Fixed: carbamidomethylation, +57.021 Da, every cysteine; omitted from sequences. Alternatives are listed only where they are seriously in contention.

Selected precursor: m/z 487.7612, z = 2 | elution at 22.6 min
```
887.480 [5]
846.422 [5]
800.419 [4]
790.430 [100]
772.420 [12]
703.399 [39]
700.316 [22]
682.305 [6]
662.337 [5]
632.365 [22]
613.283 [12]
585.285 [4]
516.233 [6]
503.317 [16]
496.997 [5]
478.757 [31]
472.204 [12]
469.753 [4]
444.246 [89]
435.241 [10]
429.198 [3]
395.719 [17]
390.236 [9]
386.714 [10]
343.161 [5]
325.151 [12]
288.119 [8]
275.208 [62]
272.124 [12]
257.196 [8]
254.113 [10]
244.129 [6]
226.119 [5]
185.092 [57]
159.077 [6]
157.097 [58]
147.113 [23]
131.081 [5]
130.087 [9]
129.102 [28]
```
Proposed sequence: SPSAELDKK 0.99
Modifications: none
Calculated monoisotopic mass: 973.5080 Da
Precursor mass error: -0.2 ppm
Share of listed intensity explained: 96%
Cleavages seen: 8 of 8
Protein: Polyhomeotic-like protein 1 (PHC1, P78364)
Species: Homo sapiens
Order not shown by the fragments: none
Peak assignments:
y1-H2O: 129.102
y1-NH3: 130.087
internal SA-CO: 131.081
y1: 147.113
a2: 157.097
internal SA: 159.077
b2: 185.092
a3: 244.129
b3-H2O: 254.113
y2-H2O: 257.196
b3: 272.124
y2: 275.208
internal SAE: 288.119
b4-H2O: 325.151
b4: 343.161
y7-H2O²⁺: 386.714
y3: 390.236
y7²⁺: 395.719
internal AELD: 429.198
y8-H2O²⁺: 435.241
y8²⁺: 444.246
b5: 472.204
precursor-H2O²⁺: 478.757
y4: 503.317
b6: 585.285
internal PSAELD: 613.283
y5: 632.365
b7-H2O: 682.305
b7: 700.316
y6: 703.399
y7-H2O: 772.420
y7: 790.430
y8: 887.480

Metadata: The origin of the sample is Homo sapiens. Peptides were fragmented with HCD.